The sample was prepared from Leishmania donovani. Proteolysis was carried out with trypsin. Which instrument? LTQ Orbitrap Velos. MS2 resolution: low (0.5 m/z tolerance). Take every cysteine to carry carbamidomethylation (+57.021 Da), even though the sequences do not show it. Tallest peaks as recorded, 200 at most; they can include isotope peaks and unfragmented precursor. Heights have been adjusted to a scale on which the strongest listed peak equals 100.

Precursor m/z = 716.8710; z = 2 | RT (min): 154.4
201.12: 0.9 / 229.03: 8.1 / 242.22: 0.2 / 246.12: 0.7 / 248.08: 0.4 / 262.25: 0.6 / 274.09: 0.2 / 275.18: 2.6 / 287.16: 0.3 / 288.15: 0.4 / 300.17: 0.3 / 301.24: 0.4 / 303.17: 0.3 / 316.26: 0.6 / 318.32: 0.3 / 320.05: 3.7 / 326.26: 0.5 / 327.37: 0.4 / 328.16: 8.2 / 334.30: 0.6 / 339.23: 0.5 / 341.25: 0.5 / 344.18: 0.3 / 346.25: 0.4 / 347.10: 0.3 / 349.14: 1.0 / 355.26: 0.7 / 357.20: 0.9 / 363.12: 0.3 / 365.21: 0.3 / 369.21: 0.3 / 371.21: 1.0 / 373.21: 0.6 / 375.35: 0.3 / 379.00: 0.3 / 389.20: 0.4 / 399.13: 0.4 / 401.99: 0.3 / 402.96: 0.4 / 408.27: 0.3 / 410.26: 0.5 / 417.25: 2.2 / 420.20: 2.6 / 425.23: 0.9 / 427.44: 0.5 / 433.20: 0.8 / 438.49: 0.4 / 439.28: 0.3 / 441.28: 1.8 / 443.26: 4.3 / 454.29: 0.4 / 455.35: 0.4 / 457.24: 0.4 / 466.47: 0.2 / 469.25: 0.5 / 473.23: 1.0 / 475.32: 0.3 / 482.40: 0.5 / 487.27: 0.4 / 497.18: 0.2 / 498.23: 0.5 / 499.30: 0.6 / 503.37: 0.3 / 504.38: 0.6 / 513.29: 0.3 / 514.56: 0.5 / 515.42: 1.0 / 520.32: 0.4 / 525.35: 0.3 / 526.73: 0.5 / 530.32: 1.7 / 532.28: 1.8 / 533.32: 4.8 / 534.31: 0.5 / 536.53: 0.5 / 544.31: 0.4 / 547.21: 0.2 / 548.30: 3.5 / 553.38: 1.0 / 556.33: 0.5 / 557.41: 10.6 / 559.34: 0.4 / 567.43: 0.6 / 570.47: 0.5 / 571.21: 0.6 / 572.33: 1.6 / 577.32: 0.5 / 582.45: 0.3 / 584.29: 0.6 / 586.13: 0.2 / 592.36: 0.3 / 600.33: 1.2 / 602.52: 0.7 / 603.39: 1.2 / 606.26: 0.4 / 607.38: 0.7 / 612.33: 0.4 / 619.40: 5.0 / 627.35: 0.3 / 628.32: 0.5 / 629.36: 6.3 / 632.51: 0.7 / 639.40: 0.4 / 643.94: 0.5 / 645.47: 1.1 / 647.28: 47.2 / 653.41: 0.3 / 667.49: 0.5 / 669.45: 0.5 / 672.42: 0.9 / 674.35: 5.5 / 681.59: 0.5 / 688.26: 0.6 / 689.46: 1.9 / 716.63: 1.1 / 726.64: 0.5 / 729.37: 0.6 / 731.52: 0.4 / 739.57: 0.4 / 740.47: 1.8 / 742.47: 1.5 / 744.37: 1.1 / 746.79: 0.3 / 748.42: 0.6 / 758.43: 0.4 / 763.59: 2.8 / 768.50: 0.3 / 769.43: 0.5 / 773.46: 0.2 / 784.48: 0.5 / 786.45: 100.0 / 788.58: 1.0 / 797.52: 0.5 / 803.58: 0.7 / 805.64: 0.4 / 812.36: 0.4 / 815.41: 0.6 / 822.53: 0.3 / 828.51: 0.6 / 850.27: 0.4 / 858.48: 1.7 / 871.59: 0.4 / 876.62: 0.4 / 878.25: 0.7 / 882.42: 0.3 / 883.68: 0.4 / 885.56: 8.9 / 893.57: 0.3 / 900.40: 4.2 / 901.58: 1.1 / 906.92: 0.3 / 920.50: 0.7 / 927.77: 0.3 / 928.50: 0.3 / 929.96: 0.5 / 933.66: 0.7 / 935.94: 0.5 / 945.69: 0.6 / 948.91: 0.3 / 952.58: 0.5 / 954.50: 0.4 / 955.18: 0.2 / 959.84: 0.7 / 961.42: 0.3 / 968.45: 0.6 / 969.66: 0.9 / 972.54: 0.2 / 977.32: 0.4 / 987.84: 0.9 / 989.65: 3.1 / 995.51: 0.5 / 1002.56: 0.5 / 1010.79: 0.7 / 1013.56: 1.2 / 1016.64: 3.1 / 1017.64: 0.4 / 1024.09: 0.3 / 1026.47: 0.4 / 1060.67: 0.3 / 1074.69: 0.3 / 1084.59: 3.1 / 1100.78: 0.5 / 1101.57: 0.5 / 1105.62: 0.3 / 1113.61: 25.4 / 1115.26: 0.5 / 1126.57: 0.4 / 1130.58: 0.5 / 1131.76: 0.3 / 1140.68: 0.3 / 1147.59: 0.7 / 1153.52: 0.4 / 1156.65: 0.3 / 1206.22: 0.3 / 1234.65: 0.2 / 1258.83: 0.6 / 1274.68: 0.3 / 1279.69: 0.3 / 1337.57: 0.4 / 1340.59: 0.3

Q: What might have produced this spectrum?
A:
1. DGFPMVPGVLASSR - 0.99

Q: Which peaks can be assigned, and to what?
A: b3 = 320.05, b4 = 417.25, y4 = 420.20, y9^2 = 443.26, y5 = 533.32, y5+i = 534.31, b5 = 548.30, y11^2 = 557.41, a6 = 619.40, b6-H2O = 629.36, b6 = 647.28, y8 = 786.45, y9 = 885.56, b9 = 900.40, b9+i = 901.58, y10 = 1016.64, y10+i = 1017.64, b11 = 1084.59, y11 = 1113.61

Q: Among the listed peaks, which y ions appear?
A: y4, y5, y8, y9, y10 and y11.

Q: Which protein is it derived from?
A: 40S ribosomal protein S6 (CGC21_34685, A0A3S7WWY7), residues 60 to 73 (shared; other genes: 1).